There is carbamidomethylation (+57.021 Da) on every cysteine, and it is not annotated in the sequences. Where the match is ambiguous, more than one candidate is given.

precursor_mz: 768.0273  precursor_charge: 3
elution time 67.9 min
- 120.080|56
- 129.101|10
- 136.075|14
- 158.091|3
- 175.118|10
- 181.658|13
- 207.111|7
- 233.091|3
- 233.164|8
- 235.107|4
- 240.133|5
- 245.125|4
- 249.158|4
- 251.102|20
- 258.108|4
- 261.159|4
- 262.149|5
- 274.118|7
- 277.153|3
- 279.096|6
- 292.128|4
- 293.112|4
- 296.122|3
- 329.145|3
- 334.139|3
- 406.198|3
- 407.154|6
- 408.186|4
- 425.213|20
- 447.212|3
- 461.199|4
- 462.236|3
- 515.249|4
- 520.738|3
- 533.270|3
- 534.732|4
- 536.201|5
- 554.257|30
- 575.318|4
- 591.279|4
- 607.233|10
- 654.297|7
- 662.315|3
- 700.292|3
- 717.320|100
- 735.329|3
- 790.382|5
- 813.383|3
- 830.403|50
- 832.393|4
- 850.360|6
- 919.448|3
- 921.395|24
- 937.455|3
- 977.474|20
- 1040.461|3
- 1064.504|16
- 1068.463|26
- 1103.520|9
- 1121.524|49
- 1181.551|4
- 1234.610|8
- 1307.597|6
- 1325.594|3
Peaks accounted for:
120.080	immonium F
136.075	immonium Y
158.091	y1-17
175.118	y1
207.111	int. SF-28
233.164	int. FL-28
235.107	int. SF
245.125	y2-17
249.158	int. LY-28
251.102	a2
258.108	int. QE
261.159	int. FL
262.149	y2
277.153	int. LY
279.096	b2
292.128	int. YQ
293.112	int. YE
329.145	int. QEA
334.139	int. DAF
406.198	int. LYE
407.154	b3
408.186	y3-17
425.213	y3
461.199	b8(2+)
462.236	int. KDAF
534.732	b9(2+)
536.201	b4
554.257	y4
591.279	b10(2+)
607.233	b5
654.297	b12-18(2+)
700.292	y5-17
717.320	y5
735.329	b6
813.383	y6-17
830.403	y6
850.360	b7
921.395	b8
977.474	y7
1040.461	a9
1064.504	y8
1068.463	b9
1103.520	y9-18
1121.524	y9
1181.551	b10
1234.610	y10
1307.597	b12-18
1325.594	b12
Matches:
* N(deam)YQEAKDAFLGSFLYEYSR (confidence 98%)
Modifications: deamidation on N1 | Formula: C106H148N24O34 | Theoretical neutral mass: 2301.0590 Da | Precursor error: +0.5 ppm | Share of listed intensity explained: 89% | Bond coverage: 17 of 18 | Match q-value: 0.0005 | Measured neutral mass: 2301.060 Da | Stretches of unproven order: N1-Y2

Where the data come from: The sample derives from Mus musculus. Sample conditions: material: keratinocytes; genotype: Cre-inducible TurboID-MAP3K1 transgenic. Digested with trypsin. Fragmentation was carried out by HCD, with Orbitrap Eclipse as the instrument.